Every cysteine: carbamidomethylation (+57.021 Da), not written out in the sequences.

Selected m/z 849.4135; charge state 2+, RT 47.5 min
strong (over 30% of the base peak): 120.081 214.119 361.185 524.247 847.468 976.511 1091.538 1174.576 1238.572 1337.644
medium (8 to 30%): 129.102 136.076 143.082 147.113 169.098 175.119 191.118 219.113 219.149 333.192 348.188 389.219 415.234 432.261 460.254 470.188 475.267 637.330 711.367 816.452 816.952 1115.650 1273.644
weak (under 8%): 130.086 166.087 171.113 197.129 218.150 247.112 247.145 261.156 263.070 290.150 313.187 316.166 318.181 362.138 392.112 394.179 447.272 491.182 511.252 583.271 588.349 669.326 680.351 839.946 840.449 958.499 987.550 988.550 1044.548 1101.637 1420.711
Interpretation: AAAFVM(+15.99)DEPLLYGER 0.99
PTMs: oxidation on M6; Chemical formula: C76H116N18O24S; Precursor error: -0.4 ppm; Intensity explained: 76%; Bonds covered: 11 of 14; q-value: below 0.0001
Peak annotations: y7 (847.468); y10 (1238.572); y9 (1091.538); b4 (361.185); b3 (214.119); b11 (1174.576); y8 (976.511); y4 (524.247); b12 (1337.644); imm. F (120.081); a4 (333.192); y11-CH4SO (1273.644); y1 (175.119); y5 (637.330); b2 (143.082); internal AF (219.113); a5 (432.261); internal AF-CO (191.118); internal AAFV (389.219); b5 (460.254); internal FV-CO (219.149); imm. Y (136.076); y7-H2O++ (415.234); internal AAF (290.150); internal AFV (318.181); internal VM(+15.99)D (362.138); y11++ (669.326); internal VM(+15.99) (247.112); internal M(+15.99)D (263.070); internal FV (247.145); internal M(+15.99)DE (392.112); internal FVM(+15.99) (394.179); y12-CH4SO (1420.711); internal VM(+15.99)DE (491.182); y8-H2O (958.499)

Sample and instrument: The sample under study is from Cupriavidus necator H16. The sample: strain: H16 (DSM 428); genome: GCA_000009285.2; material: whole cells; setting: chemostat steady state; medium: minimal medium, ammonium limitation (fructose carbon source); dilution rate: 0.25 per hour. The protease used was trypsin. Instrument: Q Exactive HF; fragmentation: HCD.